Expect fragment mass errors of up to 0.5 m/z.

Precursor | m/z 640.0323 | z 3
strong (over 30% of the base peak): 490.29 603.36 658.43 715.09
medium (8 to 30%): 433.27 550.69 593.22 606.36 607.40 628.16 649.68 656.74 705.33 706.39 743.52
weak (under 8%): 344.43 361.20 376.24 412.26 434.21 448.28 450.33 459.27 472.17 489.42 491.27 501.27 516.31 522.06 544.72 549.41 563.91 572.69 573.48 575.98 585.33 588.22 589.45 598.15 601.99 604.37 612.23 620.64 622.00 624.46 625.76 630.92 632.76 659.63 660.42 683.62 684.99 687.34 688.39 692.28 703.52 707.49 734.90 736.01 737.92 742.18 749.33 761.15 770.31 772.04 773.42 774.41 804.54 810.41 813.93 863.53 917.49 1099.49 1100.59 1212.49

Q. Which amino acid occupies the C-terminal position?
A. Lysine, K.

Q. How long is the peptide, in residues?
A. The peptide has 14 residues.

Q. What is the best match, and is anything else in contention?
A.
#1 (+229.16)-LC(+57.02)AETLNGNIIGGK(+229.16)	confident

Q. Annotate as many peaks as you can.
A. y(1) at 376.24 | y(2) at 433.27 | y(2) iso1 at 434.21 | y(3) at 490.29 | y(3) iso1 at 491.27 | b(8)^2 at 544.72 | b(9)-18^2 or b(9)-17^2 at 593.22 | b(9)^2 at 601.99 | y(4) at 603.36 | y(4) iso1 at 604.37 | b(10)^2 at 658.43 | b(4) at 703.52 | b(11)^2 at 715.09 | b(12)^2 at 743.52 | b(13)^2 at 772.04 | b(5) at 804.54 | b(6) at 917.49

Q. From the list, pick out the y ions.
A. y1, y2, y3 and y4.